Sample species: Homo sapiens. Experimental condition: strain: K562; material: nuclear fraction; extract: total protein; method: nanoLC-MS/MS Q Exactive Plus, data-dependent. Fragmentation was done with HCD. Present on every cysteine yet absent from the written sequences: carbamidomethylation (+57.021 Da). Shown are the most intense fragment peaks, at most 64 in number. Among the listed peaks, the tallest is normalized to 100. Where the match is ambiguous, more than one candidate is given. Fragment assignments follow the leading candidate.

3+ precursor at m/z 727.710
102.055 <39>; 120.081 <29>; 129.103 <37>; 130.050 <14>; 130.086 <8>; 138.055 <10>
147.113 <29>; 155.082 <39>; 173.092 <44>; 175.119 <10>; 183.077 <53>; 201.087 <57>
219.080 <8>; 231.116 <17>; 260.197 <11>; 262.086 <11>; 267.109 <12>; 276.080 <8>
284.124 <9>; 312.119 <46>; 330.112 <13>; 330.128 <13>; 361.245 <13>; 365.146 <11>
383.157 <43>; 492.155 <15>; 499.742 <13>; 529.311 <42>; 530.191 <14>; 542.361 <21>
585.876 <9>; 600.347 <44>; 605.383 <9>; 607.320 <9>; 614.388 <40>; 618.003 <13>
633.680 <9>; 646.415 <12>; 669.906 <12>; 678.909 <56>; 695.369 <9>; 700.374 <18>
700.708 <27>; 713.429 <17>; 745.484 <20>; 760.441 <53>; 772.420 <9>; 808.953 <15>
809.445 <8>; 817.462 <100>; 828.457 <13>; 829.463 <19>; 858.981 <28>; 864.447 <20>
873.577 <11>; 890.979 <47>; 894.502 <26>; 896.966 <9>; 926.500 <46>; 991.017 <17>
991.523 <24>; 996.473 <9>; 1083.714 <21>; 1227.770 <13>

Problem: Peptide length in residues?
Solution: 20 residues in total.

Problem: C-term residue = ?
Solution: Lysine (K)

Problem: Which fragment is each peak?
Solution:
147.11  y1 +K
260.20  y2 +L
361.25  y3 +T
646.42  y6 +TLA
745.48  y7 +V
873.58  y8 +K
1083.71  y10 +PI
542.36  y10^2
585.88  y11^2 +S
1227.77  y12 +G
614.39  y12^2
678.91  y13^2 +E
760.44  y14^2 +Y
817.46  y15^2 +N
890.98  y16^2 +M[+15.9949]
926.50  y17^2 +A
618.00  y17^3
991.02  y18^2 +E
201.09  b2 +EA
330.13  b3 +E
129.10  y1-18
130.09  y1-17
605.38  y12-18^2
669.91  y13-18^2
808.95  y15-17^2
858.98  y16-64^2
894.50  y17-64^2
183.08  b2-18
312.12  b3-18
383.16  b4-18
530.19  b5-18
102.06  a1
173.09  a2
219.08  internal AM[+15.9949]
262.09  internal M[+15.9949]N
991.52  y18^2 isotope

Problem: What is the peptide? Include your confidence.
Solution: EAEAM[+15.9949]NYEGSPIKVTLATLK
Confidence in the match: very strong
Runners-up: none